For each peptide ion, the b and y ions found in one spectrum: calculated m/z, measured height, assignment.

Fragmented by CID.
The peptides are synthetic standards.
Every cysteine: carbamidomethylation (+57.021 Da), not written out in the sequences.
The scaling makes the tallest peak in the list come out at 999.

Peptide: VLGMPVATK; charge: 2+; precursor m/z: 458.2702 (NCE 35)
213.160	240	b2
270.181	40	b3
401.222	90	b4
408.736	40	y8(2+)
515.319	230	y5
646.359	30	y6
703.381	999	y7
816.465	40	y8

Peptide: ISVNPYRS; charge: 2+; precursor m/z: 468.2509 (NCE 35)
201.123	200	b2
261.637	20	y4(2+)
262.151	50	y2
300.192	40	b3
318.659	20	y5(2+)
368.193	260	y6(2+)
411.709	30	y7(2+)
414.235	360	b4
415.730	280	b7(2+)
425.214	30	y3
522.267	999	y4
636.310	719	y5
735.378	460	y6
822.410	160	y7

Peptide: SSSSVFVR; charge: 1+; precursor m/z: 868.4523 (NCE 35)
262.103	59	b3
274.187	235	y2
349.135	264	b4
421.256	852	y3
448.204	264	b5
520.324	999	y4
595.272	529	b6
607.356	735	y5
694.388	940	y6
781.420	235	y7

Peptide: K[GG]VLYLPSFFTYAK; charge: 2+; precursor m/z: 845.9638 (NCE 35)
342.214	170	b2
381.213	30	y3
455.298	340	b3
482.261	20	y4
618.361	290	b4
629.329	40	y5
731.445	729	b5
776.398	20	y6
828.498	60	b6
863.430	20	y7
960.483	999	y8
1062.598	20	b8
1073.567	500	y9
1209.667	20	b9
1236.630	629	y10
1310.714	10	b10
1349.714	629	y11
1448.782	20	y12
1473.778	20	b11
1544.815	20	b12